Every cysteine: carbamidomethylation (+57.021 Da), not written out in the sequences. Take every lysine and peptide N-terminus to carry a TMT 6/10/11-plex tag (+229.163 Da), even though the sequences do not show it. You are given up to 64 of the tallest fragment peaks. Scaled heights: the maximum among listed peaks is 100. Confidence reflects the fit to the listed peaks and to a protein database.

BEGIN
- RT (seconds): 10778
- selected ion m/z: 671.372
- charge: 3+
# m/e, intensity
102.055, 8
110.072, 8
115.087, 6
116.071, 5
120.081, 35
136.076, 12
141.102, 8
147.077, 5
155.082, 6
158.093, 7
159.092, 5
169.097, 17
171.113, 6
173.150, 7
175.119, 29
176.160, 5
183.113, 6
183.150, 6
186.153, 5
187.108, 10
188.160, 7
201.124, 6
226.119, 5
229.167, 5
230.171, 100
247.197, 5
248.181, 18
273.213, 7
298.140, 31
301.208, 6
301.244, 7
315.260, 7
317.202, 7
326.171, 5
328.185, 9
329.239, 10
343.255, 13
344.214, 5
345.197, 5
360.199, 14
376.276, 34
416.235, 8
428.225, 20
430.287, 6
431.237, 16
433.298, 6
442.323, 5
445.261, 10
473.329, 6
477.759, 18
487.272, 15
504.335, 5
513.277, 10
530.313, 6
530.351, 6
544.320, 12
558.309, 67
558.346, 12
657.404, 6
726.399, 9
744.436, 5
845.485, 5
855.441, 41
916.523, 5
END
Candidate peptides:
  GEAAPAEVAAATSLLAGQR, probability 0.99
PTMs: only the fixed ones
Molecular formula: C83[13C]4H147N24[15N]O29
Neutral mass: 2011.094 Da
Explained peaks: 102.055 Imm-E, 158.093 y1-NH3, 175.119 y1, 230.171 whole tag, 298.140 internal PAE, 360.199 y3, 416.235 b2, 431.237 y4, 487.272 b3, 530.313 a4, 544.320 y5, 558.309 b4, 657.404 y6, 726.399 b6, 744.436 y7, 845.485 y8, 855.441 b7, 916.523 y9

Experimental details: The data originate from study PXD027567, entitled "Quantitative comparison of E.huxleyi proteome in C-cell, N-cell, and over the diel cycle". Organism of origin: Emiliania huxleyi. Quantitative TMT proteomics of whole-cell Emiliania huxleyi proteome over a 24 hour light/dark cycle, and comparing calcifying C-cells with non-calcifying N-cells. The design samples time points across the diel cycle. Protein cleavage by trypsin. The measurements used Q Exactive HF as the mass spectrometer and HCD for fragmentation.